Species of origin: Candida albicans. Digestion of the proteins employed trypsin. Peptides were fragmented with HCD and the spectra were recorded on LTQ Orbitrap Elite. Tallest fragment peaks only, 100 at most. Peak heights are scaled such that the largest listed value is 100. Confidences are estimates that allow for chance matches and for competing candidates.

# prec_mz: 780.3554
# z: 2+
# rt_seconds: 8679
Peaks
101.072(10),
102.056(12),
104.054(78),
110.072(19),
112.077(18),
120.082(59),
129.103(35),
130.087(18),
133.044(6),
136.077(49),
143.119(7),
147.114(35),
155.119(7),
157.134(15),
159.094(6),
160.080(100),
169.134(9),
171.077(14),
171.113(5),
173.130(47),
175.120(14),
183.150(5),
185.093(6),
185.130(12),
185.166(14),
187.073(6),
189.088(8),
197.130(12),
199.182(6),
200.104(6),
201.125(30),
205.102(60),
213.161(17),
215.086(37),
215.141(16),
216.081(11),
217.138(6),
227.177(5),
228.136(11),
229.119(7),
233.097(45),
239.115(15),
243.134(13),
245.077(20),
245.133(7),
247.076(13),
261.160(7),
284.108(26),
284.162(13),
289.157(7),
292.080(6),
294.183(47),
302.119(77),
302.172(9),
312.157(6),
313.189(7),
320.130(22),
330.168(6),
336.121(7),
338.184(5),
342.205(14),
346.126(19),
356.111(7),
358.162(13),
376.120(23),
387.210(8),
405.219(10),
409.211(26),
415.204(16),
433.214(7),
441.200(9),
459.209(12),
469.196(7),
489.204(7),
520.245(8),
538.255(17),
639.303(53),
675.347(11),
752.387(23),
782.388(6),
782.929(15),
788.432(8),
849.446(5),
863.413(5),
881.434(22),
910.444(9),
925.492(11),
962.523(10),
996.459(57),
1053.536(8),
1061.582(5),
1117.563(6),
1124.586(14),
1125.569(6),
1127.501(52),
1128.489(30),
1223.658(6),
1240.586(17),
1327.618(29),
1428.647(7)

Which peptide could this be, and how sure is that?
MTSLMDEITEDFK (confident)

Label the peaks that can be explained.
ion	m/z
y1+	147.11
y2+	294.18
y3+	409.21
y4+	538.26
y5+	639.30
y6+	752.39
y7+	881.43
y8+	996.46
y9+	1127.50
y10+	1240.59
y11+	1327.62
b2+	233.10
b3+	320.13
b4+	433.21
y1-H2O+	129.10
y1-NH3+	130.09
y4-H2O+	520.25
y7-H2O+	863.41
b2-H2O+	215.09
b3-H2O+	302.12
b4-H2O+	415.20
a2+	205.10
a4+	405.22
internal-TS-H2O	171.08
internal-SL-CO	173.13
internal-TS	189.09
internal-IT-H2O	197.13
internal-SL	201.13
internal-IT	215.14
internal-LM-CO	217.14
internal-EI	243.13
internal-DE	245.08
internal-LM	245.13
internal-MD	247.08
internal-TSL-H2O	284.16
internal-TSL	302.17
internal-TED	346.13
internal-DEI	358.16
internal-MDE	376.12
internal-DEIT	459.21
internal-LMDE	489.20
E immonium	102.06
M immonium	104.05
F immonium	120.08

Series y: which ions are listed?
y1, y2, y3, y4, y5, y6, y7, y8, y9, y10 and y11.

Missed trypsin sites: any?
No site was missed.